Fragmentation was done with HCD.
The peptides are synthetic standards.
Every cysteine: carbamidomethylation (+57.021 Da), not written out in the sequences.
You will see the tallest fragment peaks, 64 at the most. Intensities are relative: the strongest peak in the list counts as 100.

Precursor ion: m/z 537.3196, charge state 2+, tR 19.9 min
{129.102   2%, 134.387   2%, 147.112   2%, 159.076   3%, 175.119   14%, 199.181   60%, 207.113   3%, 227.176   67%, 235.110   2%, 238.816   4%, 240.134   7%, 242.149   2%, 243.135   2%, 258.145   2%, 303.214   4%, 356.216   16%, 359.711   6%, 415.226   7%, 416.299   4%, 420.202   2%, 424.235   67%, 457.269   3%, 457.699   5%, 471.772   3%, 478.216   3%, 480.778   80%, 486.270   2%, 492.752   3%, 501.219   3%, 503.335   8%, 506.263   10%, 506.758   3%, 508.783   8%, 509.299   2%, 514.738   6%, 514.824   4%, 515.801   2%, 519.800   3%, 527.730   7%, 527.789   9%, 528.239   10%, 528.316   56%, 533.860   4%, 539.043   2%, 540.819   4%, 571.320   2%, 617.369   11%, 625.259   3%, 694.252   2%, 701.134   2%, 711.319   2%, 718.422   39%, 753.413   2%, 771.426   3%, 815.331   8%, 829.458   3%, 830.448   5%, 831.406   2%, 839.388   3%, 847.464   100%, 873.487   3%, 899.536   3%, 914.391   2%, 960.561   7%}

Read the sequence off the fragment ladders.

The precursor at m/z 537.3196, charge 2+, has a neutral mass of 1072.625 Da.

y-ion series, C-terminus onward, starting at 19.018 (water plus a proton):
y1 175.119: +156.101 = R
y2 303.214: +128.095 = K
y3 416.299: +113.085 = L/I
y4 503.335: +87.036 = S
y5 617.369: +114.034 = N
y6 718.422: +101.053 = T
y7 847.464: +129.042 = E
y8 960.561: +113.097 = L/I
What remains between the final y ion and the whole peptide (MH+)? 113.07 = L/I

The b-ion series, read from the N-terminus, with a start of 1.007 (one proton):
b2 227.176: +226.169 = tentatively L/I + L/I
b3 356.216: +129.040 = E
b4 457.269: +101.053 = T
b? 771.426: +314.157 = a gap, perhaps K + W, or Q + W
Delta mass, final b ion to full peptide (MH+ minus water): 284.20 = a gap, perhaps K + R

With a calculated mass of 1072.624 Da, ILETNSLKR is the matched peptide. Caveat: nothing in these steps tells L from I.

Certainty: 0.99
Fragment ions:
ion	m/z
y1	175.119
y2	303.214
y3	416.299
y4	503.335
y5	617.369
y6	718.422
y6^2	359.711
y7	847.464
y7^2	424.235
y8	960.561
y8^2	480.778
b2	227.176
b3	356.216
b4	457.269
b7	771.426
y7-H2O	829.458
y7-NH3	830.448
y7-H2O^2	415.226
y8-H2O^2	471.772
b7-H2O	753.413
a2	199.181
p-H2O^2	528.316
internal-LE	243.135